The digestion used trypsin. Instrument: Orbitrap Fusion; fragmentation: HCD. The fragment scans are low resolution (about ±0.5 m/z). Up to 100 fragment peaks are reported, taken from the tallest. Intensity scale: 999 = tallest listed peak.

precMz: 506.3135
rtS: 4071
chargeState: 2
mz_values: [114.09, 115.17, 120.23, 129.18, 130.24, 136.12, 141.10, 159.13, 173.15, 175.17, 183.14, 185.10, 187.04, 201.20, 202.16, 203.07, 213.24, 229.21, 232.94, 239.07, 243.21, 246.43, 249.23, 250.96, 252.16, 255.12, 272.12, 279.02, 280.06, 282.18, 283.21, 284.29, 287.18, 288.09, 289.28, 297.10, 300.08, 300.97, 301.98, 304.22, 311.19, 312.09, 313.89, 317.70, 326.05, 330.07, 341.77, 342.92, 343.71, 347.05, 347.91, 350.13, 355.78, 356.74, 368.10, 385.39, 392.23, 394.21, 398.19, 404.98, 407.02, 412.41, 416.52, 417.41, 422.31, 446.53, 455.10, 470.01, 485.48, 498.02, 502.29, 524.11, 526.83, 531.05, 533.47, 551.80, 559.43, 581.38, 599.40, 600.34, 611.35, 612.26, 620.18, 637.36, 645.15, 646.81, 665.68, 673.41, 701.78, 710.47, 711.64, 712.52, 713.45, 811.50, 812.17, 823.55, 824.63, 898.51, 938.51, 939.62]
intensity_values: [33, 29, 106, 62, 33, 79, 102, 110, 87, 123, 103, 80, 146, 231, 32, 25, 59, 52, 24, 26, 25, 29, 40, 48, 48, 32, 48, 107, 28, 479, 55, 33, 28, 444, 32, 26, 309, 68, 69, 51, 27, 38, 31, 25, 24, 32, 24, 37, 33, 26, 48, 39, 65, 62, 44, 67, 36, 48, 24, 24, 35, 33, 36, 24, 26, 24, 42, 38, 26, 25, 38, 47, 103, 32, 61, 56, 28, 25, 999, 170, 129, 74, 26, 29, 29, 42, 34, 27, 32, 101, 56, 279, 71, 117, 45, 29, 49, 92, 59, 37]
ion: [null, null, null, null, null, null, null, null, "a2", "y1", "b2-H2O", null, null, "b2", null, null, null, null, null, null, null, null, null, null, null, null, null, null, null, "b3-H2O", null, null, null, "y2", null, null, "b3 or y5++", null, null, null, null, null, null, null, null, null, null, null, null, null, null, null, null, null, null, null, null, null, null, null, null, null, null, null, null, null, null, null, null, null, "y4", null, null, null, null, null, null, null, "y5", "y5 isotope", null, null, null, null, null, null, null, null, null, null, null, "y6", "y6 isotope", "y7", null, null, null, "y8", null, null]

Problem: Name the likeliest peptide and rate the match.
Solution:
1. LSVLPVDIR [firm]

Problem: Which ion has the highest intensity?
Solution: The peak at m/z 599.40 is the ion y5, which here means the last 5 residues (PVDIR), charge 1+.